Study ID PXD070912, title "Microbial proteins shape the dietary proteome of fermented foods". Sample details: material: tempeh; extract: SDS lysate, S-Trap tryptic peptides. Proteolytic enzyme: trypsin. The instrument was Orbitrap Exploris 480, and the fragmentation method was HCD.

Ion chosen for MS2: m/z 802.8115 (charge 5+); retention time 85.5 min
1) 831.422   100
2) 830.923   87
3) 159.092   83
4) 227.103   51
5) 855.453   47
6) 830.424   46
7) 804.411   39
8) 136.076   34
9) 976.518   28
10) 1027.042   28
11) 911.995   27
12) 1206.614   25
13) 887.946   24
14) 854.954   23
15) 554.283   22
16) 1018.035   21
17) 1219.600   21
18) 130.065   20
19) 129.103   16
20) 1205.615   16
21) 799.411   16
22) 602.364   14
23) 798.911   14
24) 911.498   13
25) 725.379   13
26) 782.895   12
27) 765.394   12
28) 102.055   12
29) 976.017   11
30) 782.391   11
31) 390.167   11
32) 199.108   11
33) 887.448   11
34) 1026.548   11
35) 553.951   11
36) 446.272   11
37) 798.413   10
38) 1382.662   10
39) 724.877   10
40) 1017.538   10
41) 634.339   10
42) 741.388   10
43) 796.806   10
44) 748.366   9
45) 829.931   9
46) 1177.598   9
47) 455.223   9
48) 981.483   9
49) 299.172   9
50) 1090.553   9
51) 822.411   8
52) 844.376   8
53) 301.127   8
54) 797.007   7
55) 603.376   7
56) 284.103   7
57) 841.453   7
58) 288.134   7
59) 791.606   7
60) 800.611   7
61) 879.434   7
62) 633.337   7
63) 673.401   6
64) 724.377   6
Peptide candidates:
- LNALKPDN(deam)RIESEGGLIETWNPNNKPFQC(cam)AGVALSR	likely, 65%
- LN(deam)ALKPDNRIESEGGLIETWNPNNKPFQC(cam)AGVALSR	long shot, 15%
The doubt is over which residue is modified.
Measured neutral mass: 4009.021 Da
Peak labels (top candidate): Imm-E at 102.055 | Imm-W at 159.092 | b3 at 299.172 | y4 at 446.272 | y6 at 602.364 | b11 2+ at 633.337 | y7 at 673.401 | y13 2+ at 724.377 | y13 2+ 13C at 724.877 | y13 2+ 13C2 at 725.379 | b13 2+ at 741.388 | b15 2+ at 798.413 | b15 2+ 13C at 798.911 | precursor-NH3 5+ at 799.411 | y15 2+ at 829.931 | b16 2+ at 854.954 | b16 2+ 13C at 855.453 | b17 2+ at 911.498 | b17 2+ 13C at 911.995 | b18 2+ at 976.017 | b19-H2O 2+ at 1017.538 | b19-NH3 2+ at 1018.035 | b19 2+ at 1026.548 | y10-H2O at 1090.553 | y11 at 1205.615